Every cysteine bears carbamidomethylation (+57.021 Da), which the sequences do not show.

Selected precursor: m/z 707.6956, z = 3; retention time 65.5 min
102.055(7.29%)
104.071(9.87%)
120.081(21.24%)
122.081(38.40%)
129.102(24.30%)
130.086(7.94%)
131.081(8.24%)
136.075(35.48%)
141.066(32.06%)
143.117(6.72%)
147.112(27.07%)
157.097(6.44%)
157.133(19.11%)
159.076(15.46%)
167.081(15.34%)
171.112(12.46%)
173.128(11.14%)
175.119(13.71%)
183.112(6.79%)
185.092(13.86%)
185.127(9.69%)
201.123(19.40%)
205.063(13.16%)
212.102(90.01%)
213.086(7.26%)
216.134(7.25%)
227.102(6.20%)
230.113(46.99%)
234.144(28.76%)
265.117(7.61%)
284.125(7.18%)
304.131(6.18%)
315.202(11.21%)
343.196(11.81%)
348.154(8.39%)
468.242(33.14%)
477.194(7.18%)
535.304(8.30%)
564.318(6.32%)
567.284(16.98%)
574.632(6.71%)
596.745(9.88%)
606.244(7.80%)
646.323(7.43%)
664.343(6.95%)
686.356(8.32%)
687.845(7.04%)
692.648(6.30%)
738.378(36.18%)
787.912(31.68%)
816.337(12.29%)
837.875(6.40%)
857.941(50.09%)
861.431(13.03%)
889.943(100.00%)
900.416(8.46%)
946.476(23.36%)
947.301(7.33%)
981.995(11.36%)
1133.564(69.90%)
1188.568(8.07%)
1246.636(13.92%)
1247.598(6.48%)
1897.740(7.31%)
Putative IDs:
  GTALGM[Oxidation]VTQLPEKDETSISK	99%
PTMs: oxidation on M6; Molecular formula: C89H153N23O34S; Theoretical neutral mass: 2120.0671 Da; Matched intensity: 75%; Bond coverage: 12 of 19; Protein match: AAA+ ATPase domain-containing protein (AXG93_4201s1410, A0A176WAZ9); Organism: Marchantia polymorpha; Stretches of unproven order: G1-T2, T8-Q9, P11-D14, T16-I18
Annotation:
102.055  immonium E
129.102  y1-H2O
130.086  y1-NH3
131.081  a2
141.066  b2-H2O
143.117  int(LG-CO)
147.112  y1
157.133  int(AL-CO)
159.076  b2
171.112  int(LG)
173.128  int(VT-CO)
183.112  int(VT-H2O)
185.127  int(AL)
201.123  int(VT)
205.063  int(GM[Oxidation])
212.102  b3-H2O
216.134  y2-H2O
227.102  int(PE)
230.113  b3
234.144  y2
304.131  int(GM[Oxidation]V)
315.202  a4
343.196  b4
468.242  int(QLPE)
535.304  y5
567.284  y10 2+
646.323  b7
664.343  y6
686.356  parent-CH4SO 3+
738.378  y13 2+
787.912  y14 2+
857.941  y16-CH4SO 2+
861.431  y15 2+
889.943  y16 2+
946.476  y17 2+
981.995  y18 2+
1133.564  y10
1246.636  y11

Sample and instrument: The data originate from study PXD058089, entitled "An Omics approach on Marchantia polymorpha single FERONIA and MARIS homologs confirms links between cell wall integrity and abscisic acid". The sample material stems from Marchantia polymorpha. Experimental condition: run type: fraction series; material: thallus with rhizoids; pooled conditions: Tak-1, Tak-2, Mpfer-1, Mpmri-1; extract: strong cation exchange fractionation; fraction: SCX fraction 6. The protease here was trypsin. Recorded with HCD fragmentation (instrument: Q Exactive Plus).